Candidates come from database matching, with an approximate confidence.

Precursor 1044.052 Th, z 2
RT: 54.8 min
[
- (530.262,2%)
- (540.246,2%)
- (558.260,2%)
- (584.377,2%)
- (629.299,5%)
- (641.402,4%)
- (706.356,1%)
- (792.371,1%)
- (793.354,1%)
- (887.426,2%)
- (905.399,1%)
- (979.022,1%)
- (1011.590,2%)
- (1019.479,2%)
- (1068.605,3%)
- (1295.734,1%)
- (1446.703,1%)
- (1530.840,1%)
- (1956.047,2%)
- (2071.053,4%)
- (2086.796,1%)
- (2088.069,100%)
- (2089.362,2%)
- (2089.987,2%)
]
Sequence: MPESIAYNLGGELAGPLINK
How sure: 0.90
Elemental formula: C93H151N23O29S
Monoisotopic mass: 2086.0769 Da
Intensity explained: 20%
Bond coverage: 8 of 19
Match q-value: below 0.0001
Neutral mass: 2086.089 Da
Order not fixed by the main ion series: P2-I5, N8-L9, G11-A14, P16-K20
Fragment annotation: 584.377 = y5, 641.402 = y6, 1011.590 = y10, 1068.605 = y11, 1295.734 = y13, 1956.047 = y19, 558.260 = b5, 629.299 = b6, 792.371 = b7, 1019.479 = b9, 1446.703 = b14, 540.246 = b5-H2O, 530.262 = a5

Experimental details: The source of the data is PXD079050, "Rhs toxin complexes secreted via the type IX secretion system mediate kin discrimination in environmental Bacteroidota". Material from Chryseobacterium nematophagum was analysed. Recorded for this sample: material: culture supernatant (secreted proteins); time: overnight culture; extract: TCA precipitation. Proteolysis: trypsin. Data were collected on timsTOF HT.